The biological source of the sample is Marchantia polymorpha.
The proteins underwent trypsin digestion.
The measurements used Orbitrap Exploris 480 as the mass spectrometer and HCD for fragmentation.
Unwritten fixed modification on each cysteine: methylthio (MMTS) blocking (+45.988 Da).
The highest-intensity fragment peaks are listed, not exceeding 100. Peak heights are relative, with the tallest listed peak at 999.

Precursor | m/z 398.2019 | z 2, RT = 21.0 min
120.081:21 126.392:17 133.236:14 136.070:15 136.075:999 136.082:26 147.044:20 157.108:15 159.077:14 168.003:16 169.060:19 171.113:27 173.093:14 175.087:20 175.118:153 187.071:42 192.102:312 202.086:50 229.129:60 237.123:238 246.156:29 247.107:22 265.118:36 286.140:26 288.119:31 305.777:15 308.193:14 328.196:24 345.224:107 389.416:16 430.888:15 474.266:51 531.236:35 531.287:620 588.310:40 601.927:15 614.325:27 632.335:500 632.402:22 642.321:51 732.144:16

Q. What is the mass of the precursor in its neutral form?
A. The m/z less the proton mass (1.00728), all multiplied by 2, is 794.389 Da.

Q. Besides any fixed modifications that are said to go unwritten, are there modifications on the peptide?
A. No, there is none to report.

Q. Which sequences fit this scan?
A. {"YTGEVAR": "99%"}

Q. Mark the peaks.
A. 136.075 immonium Y, 157.108 y1-H2O, 159.077 int. TG, 169.060 int. GE-H2O, 171.113 int. VA, 175.118 y1, 187.071 int. GE, 229.129 y2-NH3, 237.123 a2, 246.156 y2, 247.107 b2-H2O, 265.118 b2, 286.140 int. GEV, 288.119 int. TGE, 328.196 y3-NH3, 345.224 y3, 474.266 y4, 531.287 y5, 614.325 y6-H2O, 632.335 y6

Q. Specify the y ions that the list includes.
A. y1, y2, y3, y4, y5 and y6.

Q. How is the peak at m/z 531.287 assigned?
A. At m/z 531.287: y5, corresponding to the last 5 residues (GEVAR), charge 1+.

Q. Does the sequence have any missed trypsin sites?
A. Zero missed sites.

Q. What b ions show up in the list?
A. b2.